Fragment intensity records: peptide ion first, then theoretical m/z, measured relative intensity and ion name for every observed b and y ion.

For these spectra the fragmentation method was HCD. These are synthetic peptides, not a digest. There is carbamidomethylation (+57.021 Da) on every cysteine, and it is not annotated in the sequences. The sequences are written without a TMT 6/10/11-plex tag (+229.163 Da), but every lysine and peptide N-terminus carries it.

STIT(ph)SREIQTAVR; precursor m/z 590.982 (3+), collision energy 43
816.457  17 y7
687.415  25 y6
574.331  28 y5
531.334  11 b3
530.299  17 y9^2+
486.783  2 y8^2+
446.272  24 y4
418.250  35 b2
345.224  9 y3
317.202  20 b1
274.187  6 y2
175.119  100 y1

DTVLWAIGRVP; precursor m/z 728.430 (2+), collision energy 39
1111.662  40 y10
1085.619  9 b8
1028.598  14 b7
1010.615  15 y9
915.514  57 b6
911.546  24 y8
844.477  45 b5
798.462  33 y7
670.898  12 b10^2+
658.397  100 b4
621.364  88 b9^2+
612.383  19 y6
545.313  61 b3
541.346  13 y5
446.245  42 b2
428.262  15 y4
345.197  52 b1
215.139  11 y2
116.071  23 y1

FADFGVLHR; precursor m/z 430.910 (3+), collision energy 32
979.545  1 b7
866.461  8 b6
767.393  52 b5
728.420  3 y6
710.371  9 b4
581.352  37 y5
563.303  100 b3
524.330  15 y4
448.276  14 b2
425.262  61 y3
377.239  10 b1
364.714  4 y6^2+
312.178  29 y2
291.180  5 y5^2+
262.669  4 y4^2+
213.135  11 y3^2+
175.119  24 y1
156.593  6 y2^2+

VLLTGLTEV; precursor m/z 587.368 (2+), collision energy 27
1056.650  12 b8
927.608  68 b7
826.560  98 b6
713.476  100 b5
656.454  39 b4
555.407  36 b3
442.323  11 b2
348.177  24 y3
247.129  14 y2
118.086  7 y1

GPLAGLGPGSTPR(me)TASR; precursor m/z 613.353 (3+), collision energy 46
1100.581  2 y11
949.567  1 b9
832.470  1 b16^2+
795.493  21 b7
776.434  3 y16^2+
738.471  15 b6
727.907  1 y15^2+
701.405  2 y6
671.365  8 y14^2+
635.847  4 y13^2+
625.387  100 b5
607.336  2 y12^2+
568.366  46 b4
550.794  5 y11^2+
522.283  4 y10^2+
497.328  60 b3
434.236  19 y4
384.244  12 b2
351.206  9 y6^2+
333.188  10 y3
287.192  53 b1
262.151  6 y2
175.119  41 y1

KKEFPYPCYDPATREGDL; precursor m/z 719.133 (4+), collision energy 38
1393.605  3 y12
1220.797  1 b4
1136.522  5 y10
1073.729  1 b3
1008.547  4 b10^2+
973.458  8 y9
869.502  6 b8^2+
858.432  100 y8
761.379  15 y7
740.960  56 b6^2+
697.306  1 y12^2+
690.342  12 y6
672.700  8 b10^3+
659.429  17 b5^2+
610.902  46 b4^2+
589.294  3 y5
587.428  3 b1
580.004  6 b8^3+
537.368  41 b3^2+
526.660  4 b7^3+
494.309  86 b6^3+
472.847  4 b2^2+
439.955  56 b5^3+
429.719  16 y8^2+
407.604  67 b4^3+
358.581  45 b3^3+
315.567  3 b2^3+
294.218  2 b1^2+
247.129  2 y2
132.102  5 y1

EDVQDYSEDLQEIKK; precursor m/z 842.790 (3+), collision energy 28
1310.559  23 b9
1195.532  5 b8
1103.719  4 y5
1084.578  11 y14^2+
1076.047  14 b14^2+
1066.489  4 b7
1027.065  29 y13^2+
979.457  8 b6
977.530  9 y12^2+
975.660  13 y4
913.501  9 y11^2+
855.988  70 y10^2+
846.618  14 y3
816.394  52 b5
774.456  9 y9^2+
733.534  18 y2
730.940  6 y8^2+
701.367  9 b4
666.419  11 y7^2+
608.905  100 y6^2+
573.308  16 b3
552.363  18 y5^2+
488.334  13 y4^2+
474.240  44 b2
423.812  25 y3^2+
376.276  27 y1
367.270  9 y2^2+
359.213  21 b1

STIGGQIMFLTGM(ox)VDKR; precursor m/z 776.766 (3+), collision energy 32
1164.628  11 b9
1077.589  5 b16^2+
1051.577  5 y7
1017.560  16 b8
899.481  5 y14^2+
886.520  32 b7
773.435  26 b6
532.377  11 y2
531.334  11 b3
418.250  11 b2
317.202  5 b1
266.692  100 y2^2+
175.119  11 y1

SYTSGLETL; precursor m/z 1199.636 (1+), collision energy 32
1068.541  39 b8
967.493  100 b7
838.451  80 b6
725.367  87 b5
668.345  43 b4
581.313  62 b3
480.266  56 b2
317.202  40 b1

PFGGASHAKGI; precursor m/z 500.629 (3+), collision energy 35
1173.658  2 y10
1026.589  1 y9
969.568  1 y8
883.462  2 b7
841.509  4 y6
754.477  11 y5
746.403  91 b6
659.371  47 b5
656.382  1 b9^2+
617.418  100 y4
588.334  24 b4
587.333  4 y10^2+
546.381  75 y3
531.313  4 b3
513.798  5 y9^2+
485.288  11 y8^2+
477.753  24 b8^2+
474.291  6 b2
456.777  1 y7^2+
442.235  46 b7^2+
421.258  9 y6^2+
377.742  43 y5^2+
132.102  1 y1

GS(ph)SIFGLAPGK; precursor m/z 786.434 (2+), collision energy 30
1118.677  14 y9
1042.517  28 b8
1031.645  5 y8
971.480  16 b7
918.561  23 y7
858.396  6 b6
801.375  18 b5
771.493  28 y6
714.471  8 y5
654.306  14 b4
601.387  39 y4
541.222  3 b3
530.350  100 y3
454.190  16 b2
433.297  3 y2
376.276  11 y1
287.192  6 b1

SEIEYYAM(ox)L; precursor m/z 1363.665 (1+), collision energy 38
1085.535  8 b7
1014.498  18 b6
851.435  45 b5
688.371  100 b4
559.329  36 b3
446.245  80 b2
317.202  16 b1
279.137  2 y2